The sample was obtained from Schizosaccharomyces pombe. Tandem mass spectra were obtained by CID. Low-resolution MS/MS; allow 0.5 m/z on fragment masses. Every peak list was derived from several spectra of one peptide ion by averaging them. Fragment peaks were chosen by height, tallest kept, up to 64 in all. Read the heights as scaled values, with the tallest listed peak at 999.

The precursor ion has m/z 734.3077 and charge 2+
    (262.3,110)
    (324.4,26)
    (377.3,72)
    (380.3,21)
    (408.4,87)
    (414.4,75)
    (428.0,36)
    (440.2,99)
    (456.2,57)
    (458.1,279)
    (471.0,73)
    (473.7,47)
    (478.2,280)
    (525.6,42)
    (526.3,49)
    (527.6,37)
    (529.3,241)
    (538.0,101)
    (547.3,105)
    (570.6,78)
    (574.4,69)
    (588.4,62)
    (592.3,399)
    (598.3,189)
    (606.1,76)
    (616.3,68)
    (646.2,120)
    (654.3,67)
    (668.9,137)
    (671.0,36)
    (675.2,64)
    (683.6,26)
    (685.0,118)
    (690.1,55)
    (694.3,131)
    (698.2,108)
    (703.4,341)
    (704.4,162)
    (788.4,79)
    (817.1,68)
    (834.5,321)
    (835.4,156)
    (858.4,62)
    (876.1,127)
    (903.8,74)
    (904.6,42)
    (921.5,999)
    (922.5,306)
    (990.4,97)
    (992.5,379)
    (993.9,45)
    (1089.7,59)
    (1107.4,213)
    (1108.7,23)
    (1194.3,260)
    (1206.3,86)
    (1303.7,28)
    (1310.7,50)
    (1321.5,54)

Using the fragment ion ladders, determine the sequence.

The precursor is at m/z 734.3077, its charge is 2+, and its neutral mass is 1466.601 Da.

y series from the C-terminal end, starting value H2O + H+ (19.018):
y2 262.3: +243.3 = maybe D + K/Q, or E + N, or G + W, or R + S; order not shown
y3 377.3: +115.0 = D
y4 478.2: +100.9 = T
y5 592.3: +114.1 = N
y7 834.5: +242.2 = maybe E + L/I, or K/Q + N; order not shown
y8 921.5: +87.0 = S
y9 992.5: +71.0 = A
y10 1107.4: +114.9 = D
y11 1194.3: +86.9 = S
Final y -> MH+: 273.3 = maybe S + W; order not shown

b ions, from the N-terminus, starting at a proton (1.007):
b? 547.3: +546.3 = unidentified residues
b? 990.4: +443.1 = unidentified residues
b? 1206.3: +215.9 = maybe C + L/I, or D + T, or E + S; order not shown
b? 1321.5: +115.2 = D
The last b ion falls 128.1 short of MH+ minus water, which corresponds to K/Q

What the steps support is [273.3 Da]SDAS[242.2 Da]NTDD(K/Q); they leave the rest open.

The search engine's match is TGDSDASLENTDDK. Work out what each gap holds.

273.3: TGD, 273.096 by calculation
242.2: LE, 242.127 by calculation
The whole peptide comes to 1466.601 Da, against 1466.601 measured.

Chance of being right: 0.99
Annotated peaks: 262.3 -> y(2) | 377.3 -> y(3) | 458.1 -> b(5)-H2O | 478.2 -> y(4) | 529.3 -> b(6)-H2O | 547.3 -> b(6) | 574.4 -> y(5)-H2O | 592.3 -> y(5) | 616.3 -> b(7)-H2O | 703.4 -> y(6)-H2O | 704.4 -> y(6)-H2O isotope | 834.5 -> y(7) | 835.4 -> y(7) isotope | 858.4 -> b(9)-H2O | 921.5 -> y(8) | 922.5 -> y(8) isotope | 990.4 -> b(10) | 992.5 -> y(9) | 1107.4 -> y(10) | 1194.3 -> y(11) | 1206.3 -> b(12) | 1303.7 -> b(13)-H2O | 1321.5 -> b(13)